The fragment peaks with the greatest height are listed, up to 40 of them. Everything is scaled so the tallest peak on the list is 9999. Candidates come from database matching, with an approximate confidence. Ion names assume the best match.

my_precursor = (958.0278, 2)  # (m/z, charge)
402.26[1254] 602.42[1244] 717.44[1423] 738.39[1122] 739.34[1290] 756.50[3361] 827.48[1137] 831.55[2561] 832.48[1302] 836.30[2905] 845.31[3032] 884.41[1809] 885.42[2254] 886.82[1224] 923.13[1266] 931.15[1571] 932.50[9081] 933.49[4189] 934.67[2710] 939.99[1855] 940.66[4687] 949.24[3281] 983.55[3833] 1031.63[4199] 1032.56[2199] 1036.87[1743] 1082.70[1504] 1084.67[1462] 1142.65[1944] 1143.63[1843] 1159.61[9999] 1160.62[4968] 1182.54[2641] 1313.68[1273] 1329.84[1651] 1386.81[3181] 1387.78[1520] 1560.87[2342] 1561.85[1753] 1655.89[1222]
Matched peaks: y(6) 602.42; y(7) +D 717.44; y(8) +N 831.55; y(9) +T 932.50; y(10) +V 1031.63; y(11) +Q 1159.61; y(13) +GI 1329.84; y(14) +G 1386.81; y(16) +SS 1560.87; y(17)++ +Q 845.31; b(8) 756.50; b(9) +Q 884.41; b(10) +V 983.55; b(11) +T 1084.67; b(13) +ND 1313.68; b(17) 1655.89; y(11)-NH3 1142.65; b(8)-H2O 738.39; b(8)-NH3 739.34; precursor-H2O++ 949.24; y(8) isotope 832.48; y(9) isotope 933.49; y(10) isotope 1032.56; y(11) isotope 1160.62; y(14) isotope 1387.78; y(16) isotope 1561.85
Best candidate: ILQSSGGIQVTNDGATILK (0.99)
PTMs: none
Calculated mass: 1914.0422 Da
Bond coverage: 11 of 18
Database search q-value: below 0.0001
Observed mass: 1914.041 Da
Residues whose order the peaks leave open: G7-I8, G14-I17, L18-K19

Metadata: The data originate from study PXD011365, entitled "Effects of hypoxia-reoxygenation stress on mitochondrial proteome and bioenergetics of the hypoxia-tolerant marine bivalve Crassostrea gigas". Source species: Magallana gigas. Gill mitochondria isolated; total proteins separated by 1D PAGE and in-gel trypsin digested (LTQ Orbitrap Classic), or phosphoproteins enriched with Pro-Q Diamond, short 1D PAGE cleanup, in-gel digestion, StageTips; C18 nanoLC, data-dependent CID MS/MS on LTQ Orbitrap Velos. Peptides were produced with trypsin as the protease. Expect fragment mass errors of up to 0.5 m/z.